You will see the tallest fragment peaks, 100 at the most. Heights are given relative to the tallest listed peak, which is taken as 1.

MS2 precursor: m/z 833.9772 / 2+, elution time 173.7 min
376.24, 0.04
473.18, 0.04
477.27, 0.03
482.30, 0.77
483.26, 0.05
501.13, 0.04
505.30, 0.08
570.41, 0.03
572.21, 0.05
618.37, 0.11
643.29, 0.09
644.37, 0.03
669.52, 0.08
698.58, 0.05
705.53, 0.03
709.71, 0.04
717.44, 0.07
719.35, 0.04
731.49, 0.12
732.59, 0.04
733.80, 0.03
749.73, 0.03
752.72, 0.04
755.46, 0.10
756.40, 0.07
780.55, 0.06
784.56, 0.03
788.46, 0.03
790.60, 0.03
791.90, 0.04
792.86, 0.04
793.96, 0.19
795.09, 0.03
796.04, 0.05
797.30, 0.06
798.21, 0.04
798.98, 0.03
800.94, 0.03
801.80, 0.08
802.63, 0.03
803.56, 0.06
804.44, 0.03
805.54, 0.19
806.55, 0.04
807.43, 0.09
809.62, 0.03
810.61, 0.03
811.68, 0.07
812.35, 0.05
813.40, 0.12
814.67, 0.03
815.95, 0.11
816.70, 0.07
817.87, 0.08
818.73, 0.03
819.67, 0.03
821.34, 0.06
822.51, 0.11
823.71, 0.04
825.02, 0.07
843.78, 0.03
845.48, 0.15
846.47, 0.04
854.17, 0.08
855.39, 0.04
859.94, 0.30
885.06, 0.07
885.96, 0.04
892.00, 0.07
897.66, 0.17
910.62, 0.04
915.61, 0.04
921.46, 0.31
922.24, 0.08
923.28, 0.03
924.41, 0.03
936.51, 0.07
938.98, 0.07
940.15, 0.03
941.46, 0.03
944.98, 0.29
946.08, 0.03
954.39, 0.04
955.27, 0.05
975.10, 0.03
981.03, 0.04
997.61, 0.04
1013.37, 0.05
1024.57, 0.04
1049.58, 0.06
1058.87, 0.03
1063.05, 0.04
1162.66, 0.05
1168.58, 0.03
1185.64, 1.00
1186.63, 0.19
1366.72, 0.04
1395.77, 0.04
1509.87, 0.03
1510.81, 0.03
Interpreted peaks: y4 = 482.30 | y7 +PQD = 822.51 | y8 +N = 936.51 | y9 +I = 1049.58 | y10 +L = 1162.66 | y12 +GF = 1366.72 | b3 +[TMT6plex]-AGF = 505.30 | b4 +L = 618.37 | b5 +I = 731.49 | b6 +N = 845.48 | b9 +PQD = 1185.64 | b11 +PI = 1395.77 | b9-NH3 = 1168.58 | a3 = 477.27 | y4 M+1 = 483.26 | b5 M+1 = 732.59 | b6 M+1 = 846.47 | b9 M+1 = 1186.63
Putative peptide: [TMT6plex]-AGFLINPQDPIPR
Probability correct: 99%
Formula: C74[13C]4H124N19[15N]O20
Precursor mass error: -0.4 ppm
Bonds covered: 7 of 12
Protein's organism: Mus musculus
Measured neutral mass: 1665.940 Da
Stretches of unproven order: G2-F3, P7-D9, P10-I11, P12-R13

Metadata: Source organism: Mus musculus. Peptides were generated by digestion with trypsin. Run on Orbitrap Fusion Lumos, fragmented with CID. Expect fragment mass errors of up to 0.5 m/z.